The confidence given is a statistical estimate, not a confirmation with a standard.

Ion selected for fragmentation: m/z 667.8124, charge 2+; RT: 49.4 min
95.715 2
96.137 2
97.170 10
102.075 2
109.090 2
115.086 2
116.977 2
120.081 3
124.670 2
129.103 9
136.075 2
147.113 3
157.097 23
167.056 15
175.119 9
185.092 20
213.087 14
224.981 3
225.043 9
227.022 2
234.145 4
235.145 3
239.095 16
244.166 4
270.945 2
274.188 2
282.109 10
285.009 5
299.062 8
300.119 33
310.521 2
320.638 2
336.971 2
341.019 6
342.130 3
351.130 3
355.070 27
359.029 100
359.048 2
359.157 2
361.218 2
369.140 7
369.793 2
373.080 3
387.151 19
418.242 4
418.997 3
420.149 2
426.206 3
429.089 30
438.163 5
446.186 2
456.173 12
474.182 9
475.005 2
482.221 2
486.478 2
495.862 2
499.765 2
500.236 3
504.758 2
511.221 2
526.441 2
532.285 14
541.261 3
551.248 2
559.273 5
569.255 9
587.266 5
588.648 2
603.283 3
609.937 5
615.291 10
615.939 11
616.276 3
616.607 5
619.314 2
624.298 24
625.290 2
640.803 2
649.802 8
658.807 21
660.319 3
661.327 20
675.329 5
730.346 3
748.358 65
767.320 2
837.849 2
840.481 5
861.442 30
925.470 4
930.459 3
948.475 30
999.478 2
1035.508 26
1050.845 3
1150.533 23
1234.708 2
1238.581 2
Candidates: {"SPDSSLSENGSVR": 0.99}
Mods: none; Molecular formula: C52H87N17O24; Calculated monoisotopic mass: 1333.6110 Da; Mass error: -0.6 ppm; Matched intensity: 54%; Order not shown by the fragments: none
Ion assignments:
y1	175.119
y2	274.188
y3	361.218
y4	418.242
y5	532.285
y6	661.327
y7	748.358
y8	861.442
y9	948.475
y10	1035.508
y11	1150.533
y12(2+)	624.298
b2	185.092
b3	300.119
b4	387.151
b5	474.182
b6	587.266
y7-18	730.346
y9-18	930.459
y12-18(2+)	615.291
b3-18	282.109
b4-18	369.140
b5-18	456.173
b6-18	569.255
a2	157.097
a4	359.157
a5	446.186
a6	559.273
prec-18(2+)	658.807
internal-PD	213.087
internal-PDSSL	500.236

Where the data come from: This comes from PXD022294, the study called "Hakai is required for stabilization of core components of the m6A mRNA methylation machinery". Taxonomy: Drosophila melanogaster. Protease for the digest: trypsin. How were the spectra acquired? On Q Exactive Plus, using HCD.